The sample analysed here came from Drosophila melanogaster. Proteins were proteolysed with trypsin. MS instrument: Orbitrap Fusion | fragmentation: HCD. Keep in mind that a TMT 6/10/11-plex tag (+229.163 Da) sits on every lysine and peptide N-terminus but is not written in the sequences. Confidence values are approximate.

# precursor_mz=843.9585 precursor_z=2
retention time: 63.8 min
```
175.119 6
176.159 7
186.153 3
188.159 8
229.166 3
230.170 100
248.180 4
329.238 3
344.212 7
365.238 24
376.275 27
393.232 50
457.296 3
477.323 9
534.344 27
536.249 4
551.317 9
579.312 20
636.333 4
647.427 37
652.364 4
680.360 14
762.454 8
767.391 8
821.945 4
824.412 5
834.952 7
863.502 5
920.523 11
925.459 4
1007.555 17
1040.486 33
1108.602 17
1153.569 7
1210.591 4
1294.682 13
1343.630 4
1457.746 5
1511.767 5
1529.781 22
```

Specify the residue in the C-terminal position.
Lysine, written K.

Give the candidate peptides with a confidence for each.
YWTSGTDLGTK [0.99]

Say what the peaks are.
y1	376.275
y2	477.323
y3	534.344
y4	647.427
y5	762.454
y6	863.502
y7	920.523
y8	1007.555
y9	1108.602
y10	1294.682
b1	393.232
b2	579.312
b3	680.360
b4	767.391
b5	824.412
b6	925.459
b7	1040.486
b8	1153.569
b9	1210.591
a1	365.238
a2	551.317
a3	652.364
precursor-H2O++	834.952
cleaved tag	230.170